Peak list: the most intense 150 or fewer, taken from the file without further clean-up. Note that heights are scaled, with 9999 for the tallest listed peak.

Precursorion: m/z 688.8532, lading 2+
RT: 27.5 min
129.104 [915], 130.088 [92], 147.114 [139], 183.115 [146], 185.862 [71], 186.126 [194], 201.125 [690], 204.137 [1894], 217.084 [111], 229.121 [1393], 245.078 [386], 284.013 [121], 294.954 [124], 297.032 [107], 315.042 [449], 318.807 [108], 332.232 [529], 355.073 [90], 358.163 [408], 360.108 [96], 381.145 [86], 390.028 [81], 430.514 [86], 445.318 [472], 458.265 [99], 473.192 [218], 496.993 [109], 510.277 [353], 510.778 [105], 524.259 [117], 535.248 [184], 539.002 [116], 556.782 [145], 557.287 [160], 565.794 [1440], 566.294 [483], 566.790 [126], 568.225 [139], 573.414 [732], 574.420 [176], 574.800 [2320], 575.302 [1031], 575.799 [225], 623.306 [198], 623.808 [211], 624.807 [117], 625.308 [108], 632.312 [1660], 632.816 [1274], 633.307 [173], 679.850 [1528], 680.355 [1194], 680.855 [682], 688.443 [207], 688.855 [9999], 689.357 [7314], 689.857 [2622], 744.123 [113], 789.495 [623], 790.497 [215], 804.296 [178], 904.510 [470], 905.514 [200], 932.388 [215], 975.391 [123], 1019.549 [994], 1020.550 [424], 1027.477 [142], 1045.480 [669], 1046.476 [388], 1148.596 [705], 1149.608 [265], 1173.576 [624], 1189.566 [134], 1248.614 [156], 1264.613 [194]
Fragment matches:
  147.11 y1+
  204.14 y2+
  332.23 y3+
  445.32 y4+
  573.41 y5+
  789.50 y7+
  1019.55 y9+
  510.28 y9++
  1148.60 y10+
  574.80 y10++
  632.31 y11++
  229.12 b2+
  358.16 b3+
  473.19 b4+
  804.30 b7+
  932.39 b8+
  1045.48 b9+
  1173.58 b10+
  129.10 y1-H2O+
  130.09 y1-NH3+
  186.13 y2-H2O+
  565.79 y10-H2O++
  623.31 y11-H2O++
  1027.48 b9-H2O+
  201.13 a2+
  679.85 precursor-H2O++
  688.86 precursor++
  217.08 internal DT
  245.08 internal DE
  360.11 internal DED
  458.27 internal TDKL
  510.78 y9++ iso1
  566.29 y10-H2O++ iso1
  574.42 y5+ iso1
  575.30 y10++ iso1
  575.80 y10++ iso2
  623.81 y11-H2O++ iso1
  632.82 y11++ iso1
  680.36 precursor-H2O++ iso1
  680.86 precursor-H2O++ iso2
  689.36 precursor++ iso1
  689.86 precursor++ iso2
  790.50 y7+ iso1
  1020.55 y9+ iso1
  1046.48 b9+ iso1
  1149.61 y10+ iso1
Candidate peptides:
1. LDEDDTDKLKGK, very strong
Elemental formula: C57H97N15O24 | Calculated monoisotopic mass: 1375.6831 Da | Precursor mass error: +6.4 ppm | Share of listed intensity explained: 91% | Cleavages seen: 10 of 11 | Precursor neutral mass: 1375.692 Da | Residues whose order the peaks leave open: T6-D7

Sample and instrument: The analysed material came from Homo sapiens. Peptides were generated by digestion with trypsin. The data were collected using HCD fragmentation.